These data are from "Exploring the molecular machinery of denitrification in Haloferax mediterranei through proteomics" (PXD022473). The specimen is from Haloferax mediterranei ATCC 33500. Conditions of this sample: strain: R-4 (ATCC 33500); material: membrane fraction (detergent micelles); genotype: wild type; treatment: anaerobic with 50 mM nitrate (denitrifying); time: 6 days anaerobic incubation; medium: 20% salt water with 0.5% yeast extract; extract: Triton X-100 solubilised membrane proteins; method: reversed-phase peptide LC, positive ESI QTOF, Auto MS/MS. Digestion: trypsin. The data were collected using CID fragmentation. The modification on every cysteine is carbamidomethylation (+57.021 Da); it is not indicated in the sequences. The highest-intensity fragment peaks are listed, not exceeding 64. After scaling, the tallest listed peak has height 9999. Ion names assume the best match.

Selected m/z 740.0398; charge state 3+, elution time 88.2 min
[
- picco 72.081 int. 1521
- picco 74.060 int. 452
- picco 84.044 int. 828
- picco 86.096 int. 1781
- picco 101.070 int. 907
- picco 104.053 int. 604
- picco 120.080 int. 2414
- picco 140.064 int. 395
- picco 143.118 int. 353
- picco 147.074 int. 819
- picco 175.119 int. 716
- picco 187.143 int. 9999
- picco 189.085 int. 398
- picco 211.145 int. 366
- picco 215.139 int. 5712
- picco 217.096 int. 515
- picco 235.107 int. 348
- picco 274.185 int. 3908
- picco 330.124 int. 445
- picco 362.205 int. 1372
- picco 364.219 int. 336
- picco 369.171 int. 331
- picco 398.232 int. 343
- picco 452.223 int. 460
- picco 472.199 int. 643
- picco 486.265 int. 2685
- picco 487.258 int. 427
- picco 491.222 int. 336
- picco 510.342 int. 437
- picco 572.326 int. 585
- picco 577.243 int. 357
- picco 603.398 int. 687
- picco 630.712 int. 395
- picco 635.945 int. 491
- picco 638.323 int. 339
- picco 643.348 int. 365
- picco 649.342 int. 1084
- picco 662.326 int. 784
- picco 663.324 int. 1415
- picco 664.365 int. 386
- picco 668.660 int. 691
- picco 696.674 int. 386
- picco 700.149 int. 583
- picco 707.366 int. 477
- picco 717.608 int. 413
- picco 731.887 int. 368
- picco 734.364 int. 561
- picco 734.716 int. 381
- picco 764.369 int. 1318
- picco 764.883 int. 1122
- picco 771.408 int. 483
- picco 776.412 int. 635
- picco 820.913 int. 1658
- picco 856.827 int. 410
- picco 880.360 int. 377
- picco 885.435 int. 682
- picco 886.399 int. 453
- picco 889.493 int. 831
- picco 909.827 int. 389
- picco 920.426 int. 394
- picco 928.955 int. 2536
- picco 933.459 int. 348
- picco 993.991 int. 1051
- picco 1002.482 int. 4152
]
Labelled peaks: a2 = 187.143, b2 = 215.139, y17^2 = 1002.482, y2 = 274.185, y4 = 486.265, y16^2 = 928.955, imm. F = 120.080, imm. L/I = 86.096, y14^2 = 820.913, imm. V = 72.081, b3 = 362.205, y13^2 = 764.369, y11^2 = 649.342, y17-NH3^2 = 993.991, imm. Q = 101.070, imm. E-H2O = 84.044, y1 = 175.119, y17^3 = 668.660, y15^2 = 885.435, precursor-NH3^3 = 734.364, int. FS-H2O = 217.096, y7 = 771.408, a1 = 74.060, y16-NH3^2 = 920.426, int. FS = 235.107
Best candidate: TLFSEIDDLREQGLDPDVR, 0.99
PTMs: none
Monoisotopic mass: 2217.0913 Da
Share of listed intensity explained: 71%
Backbone bonds with an ion: 10 of 18
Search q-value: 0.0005
Taxon: Haloferax mediterranei
Order not fixed by the main ion series: T1-L2, L9-Q12, G13-D15, P16-D17